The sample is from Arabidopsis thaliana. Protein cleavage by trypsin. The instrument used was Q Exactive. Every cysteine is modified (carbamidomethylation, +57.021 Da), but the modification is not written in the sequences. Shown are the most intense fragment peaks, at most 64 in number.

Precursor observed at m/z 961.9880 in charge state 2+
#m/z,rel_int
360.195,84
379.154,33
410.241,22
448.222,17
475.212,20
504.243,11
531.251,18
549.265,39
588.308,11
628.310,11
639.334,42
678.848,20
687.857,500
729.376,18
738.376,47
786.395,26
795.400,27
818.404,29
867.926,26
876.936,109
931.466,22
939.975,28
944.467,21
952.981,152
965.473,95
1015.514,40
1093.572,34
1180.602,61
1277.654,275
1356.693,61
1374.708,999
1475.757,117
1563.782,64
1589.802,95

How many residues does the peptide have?
Its length is 17 residues.

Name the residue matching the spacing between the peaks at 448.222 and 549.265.
A residue mass of 101.048, that of threonine (T), matches the observed gap of 101.043.

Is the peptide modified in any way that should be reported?
Modifications to report: none.

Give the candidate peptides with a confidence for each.
AVYNTPPSKFETIDQGR, 0.99

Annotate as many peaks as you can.
1374.708 (y12); 687.857 (y12++); 1277.654 (y11); 952.981 (precursor-H2O++); 1475.757 (y13); 876.936 (y15++); 965.473 (y8); 1589.802 (y14); 1563.782 (b14); 1180.602 (y10); 1356.693 (y12-H2O); 738.376 (y13++); 639.334 (y11++); 549.265 (b5); 1093.572 (y9); 818.404 (y7); 795.400 (y14++); 786.395 (y14-H2O++); 867.926 (y15-H2O++); 410.241 (internal PPSK); 678.848 (y12-H2O++); 729.376 (y13-H2O++); 448.222 (b4); 588.308 (y5); 628.310 (b6-H2O)